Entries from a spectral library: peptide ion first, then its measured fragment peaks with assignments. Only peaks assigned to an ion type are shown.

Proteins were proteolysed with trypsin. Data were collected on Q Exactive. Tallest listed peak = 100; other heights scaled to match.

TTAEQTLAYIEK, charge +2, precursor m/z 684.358
{1165.614, 60} <y10>
{1148.587, 6} <y10-NH3>
{1094.573, 30} <y9>
{1076.568, 8} <y9-H2O>
{965.536, 51} <y8>
{948.508, 41} <y8-NH3>
{947.514, 10} <y8-H2O>
{837.473, 100} <y7>
{736.426, 47} <y6>
{623.341, 95} <y5>
{552.303, 69} <y4>
{449.242, 13} <internal TLAY>
{430.194, 7} <internal TAEQ>
{389.240, 36} <y3>
{348.193, 13} <internal LAY>
{329.147, 9} <internal AEQ>
{286.177, 14} <internal TLA>
{276.156, 32} <y2>
{274.140, 6} <b3>
{258.145, 33} <y2-H2O>
{256.129, 59} <b3-H2O>
{203.103, 34} <b2>
{185.092, 82} <b2-H2O>
{175.108, 53} <a2>
{147.113, 34} <y1>
{136.076, 26} <immonium Y>
{130.086, 70} <y1-NH3>
{129.102, 25} <y1-H2O>
{102.055, 13} <immonium E>
{101.072, 7} <immonium Q>
Match probability: 99%

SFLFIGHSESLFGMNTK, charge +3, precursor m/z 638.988
{1113.520, 3} <y10>
{697.326, 3} <y6>
{550.263, 5} <y5>
{475.235, 2} <y4-H2O>
{362.205, 3} <y3>
{348.190, 2} <b3>
{308.169, 1} <internal IGH>
{248.161, 4} <y2>
{235.108, 13} <b2>
{207.113, 49} <a2>
{147.113, 11} <y1>
{130.086, 4} <y1-NH3>
{129.103, 8} <y1-H2O>
{120.081, 100} <immonium F>
{110.072, 11} <immonium H>
Match probability: 99%

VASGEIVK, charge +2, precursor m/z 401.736
{703.396, 43} <y7>
{685.380, 10} <y7-H2O>
{632.360, 56} <y6>
{545.326, 8} <y5>
{387.185, 33} <internal SGEI>
{359.264, 16} <y3>
{345.139, 23} <internal ASGE>
{300.154, 11} <internal GEI>
{274.102, 68} <internal SGE>
{256.092, 3} <internal SGE-H2O>
{246.180, 44} <y2>
{228.170, 3} <y2-H2O>
{171.112, 31} <b2>
{147.113, 41} <y1>
{143.117, 100} <a2>
{130.086, 22} <y1-NH3>
{129.102, 33} <y1-H2O>
{102.055, 12} <immonium E>
Match probability: 99%

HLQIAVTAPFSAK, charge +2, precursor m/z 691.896
{1245.723, 10} <y12>
{1132.639, 45} <y11>
{1115.613, 24} <y11-NH3>
{1004.581, 34} <y10>
{891.494, 42} <y9>
{834.483, 29} <b8>
{820.456, 13} <y8>
{816.474, 18} <b8-H2O>
{763.447, 2} <b7>
{745.436, 10} <b7-H2O>
{721.388, 32} <y7>
{662.401, 7} <b6>
{620.341, 20} <y6>
{563.330, 13} <b5>
{549.304, 100} <y5>
{531.296, 7} <y5-H2O>
{492.294, 10} <b4>
{464.300, 4} <a4>
{452.253, 4} <y4>
{408.742, 7} <b8-H2O++>
{403.199, 8} <internal APFS>
{379.209, 17} <b3>
{361.199, 52} <y7++>
{332.161, 9} <internal PFS>
{314.151, 7} <internal PFS-H2O>
{313.188, 4} <internal QIA>
{305.183, 19} <y3>
{251.151, 77} <b2>
{245.129, 6} <internal PF>
{242.150, 10} <internal LQ>
{223.156, 71} <a2>
{218.151, 7} <y2>
{217.135, 5} <internal PF-CO>
{200.140, 2} <y2-H2O>
{169.097, 7} <internal AP>
{147.113, 17} <y1>
{141.102, 5} <internal AP-CO>
{130.086, 10} <y1-NH3>
{129.102, 21} <y1-H2O>
{120.081, 5} <immonium F>
{110.072, 60} <immonium H>
{101.071, 4} <immonium Q>
Match probability: 99%

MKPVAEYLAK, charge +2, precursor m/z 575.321
{890.499, 63} <y8>
{872.488, 1} <y8-H2O>
{793.447, 14} <y7>
{694.378, 29} <y6>
{673.357, 11} <internal PVAEYL>
{623.340, 5} <y5>
{560.273, 17} <internal PVAEY>
{494.299, 9} <y4>
{477.236, 5} <internal AEYL>
{397.209, 15} <internal PVAE>
{364.151, 9} <internal AEY>
{331.235, 5} <y3>
{300.156, 1} <internal VAE>
{268.166, 8} <internal PVA>
{260.143, 4} <b2>
{243.116, 2} <b2-NH3>
{218.150, 5} <y2>
{200.140, 1} <y2-H2O>
{147.113, 3} <y1>
{136.076, 2} <immonium Y>
{130.087, 2} <y1-NH3>
{129.103, 100} <y1-H2O>
{104.054, 7} <immonium M>
{86.097, 2} <immonium L/I>
{84.081, 15} <immonium K-NH3>
Match probability: 99%

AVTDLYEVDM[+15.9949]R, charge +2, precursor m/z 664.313
{1093.513, 38} <y9-CH4SO>
{992.471, 17} <y8-CH4SO>
{941.433, 4} <y7>
{877.439, 40} <y7-CH4SO>
{828.352, 34} <y6>
{764.355, 77} <y6-CH4SO>
{601.294, 33} <y5-CH4SO>
{536.248, 14} <y4>
{482.257, 2} <b5-H2O>
{437.179, 3} <y3>
{406.196, 2} <internal LYE>
{387.186, 6} <b4>
{373.182, 9} <y3-CH4SO>
{369.175, 7} <b4-H2O>
{330.165, 15} <internal TDL>
{322.152, 30} <y2>
{316.148, 2} <internal VTD>
{312.154, 3} <internal TDL-H2O>
{298.138, 6} <internal VTD-H2O>
{272.160, 5} <b3>
{258.155, 76} <y2-CH4SO>
{254.149, 2} <b3-H2O>
{175.118, 20} <y1>
{171.112, 64} <b2>
{158.092, 8} <y1-NH3>
{157.108, 2} <y1-H2O>
{143.117, 100} <a2>
{136.075, 21} <immonium Y>
{112.087, 4} <immonium R-NH3>
{102.055, 2} <immonium E>
Match probability: 99%